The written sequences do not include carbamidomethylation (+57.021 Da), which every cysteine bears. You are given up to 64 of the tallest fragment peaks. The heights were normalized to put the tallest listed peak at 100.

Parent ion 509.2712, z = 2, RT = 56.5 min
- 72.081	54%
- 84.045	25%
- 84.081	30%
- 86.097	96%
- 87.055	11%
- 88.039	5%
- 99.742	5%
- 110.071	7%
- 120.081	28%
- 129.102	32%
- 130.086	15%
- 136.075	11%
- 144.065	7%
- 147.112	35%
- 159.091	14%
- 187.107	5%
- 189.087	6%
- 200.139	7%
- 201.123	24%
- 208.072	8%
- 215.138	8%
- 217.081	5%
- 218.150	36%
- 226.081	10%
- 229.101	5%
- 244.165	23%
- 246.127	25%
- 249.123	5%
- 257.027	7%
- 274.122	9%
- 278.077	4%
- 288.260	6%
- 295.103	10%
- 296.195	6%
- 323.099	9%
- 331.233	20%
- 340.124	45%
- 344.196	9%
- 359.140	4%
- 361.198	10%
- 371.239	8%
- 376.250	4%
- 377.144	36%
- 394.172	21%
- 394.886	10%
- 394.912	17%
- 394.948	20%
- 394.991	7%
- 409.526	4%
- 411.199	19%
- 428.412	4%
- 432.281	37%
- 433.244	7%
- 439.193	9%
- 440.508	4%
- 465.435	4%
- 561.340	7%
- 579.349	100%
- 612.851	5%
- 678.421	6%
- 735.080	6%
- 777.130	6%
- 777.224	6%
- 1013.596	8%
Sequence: [Gln->pyro-Glu]-QNNVFTIAK
Match confidence: 99%
Mods: cyclisation to pyroglutamate on the N-terminus; Theoretical neutral mass: 1016.5291 Da; Precursor mass error: -1.2 ppm; Matched intensity: 66%; Bonds covered: 7 of 8; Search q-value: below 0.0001; Source protein: AP complex subunit beta (A0A3Q0KED0); Species: Schistosoma mansoni; Measured neutral mass: 1016.528 Da; Order not fixed by the main ion series: Q1-N2
Peak assignments:
147.112,y1
218.150,y2
331.233,y3
432.281,y4
579.349,y5
678.421,y6
226.081,b2
340.124,b3
439.193,b4
129.102,y1-H2O
130.086,y1-NH3
200.139,y2-H2O
201.123,y2-NH3
561.340,y5-H2O
208.072,b2-H2O
323.099,b3-NH3
84.045,a1
411.199,a4
215.138,internal TI
249.123,internal FT
433.244,internal FTIA
72.081,immonium V
84.081,immonium K-NH3
86.097,immonium L/I
87.055,immonium N
120.081,immonium F

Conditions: Species: Schistosoma mansoni. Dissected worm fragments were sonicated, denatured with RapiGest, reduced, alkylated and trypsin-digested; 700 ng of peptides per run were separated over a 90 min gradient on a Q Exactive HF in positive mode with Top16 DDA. Conditions of this sample: material: esophageal fragment of adult worm; time: adult, 45 days after mouse infection. Enzyme: trypsin. What were the spectra measured on? Q Exactive HF.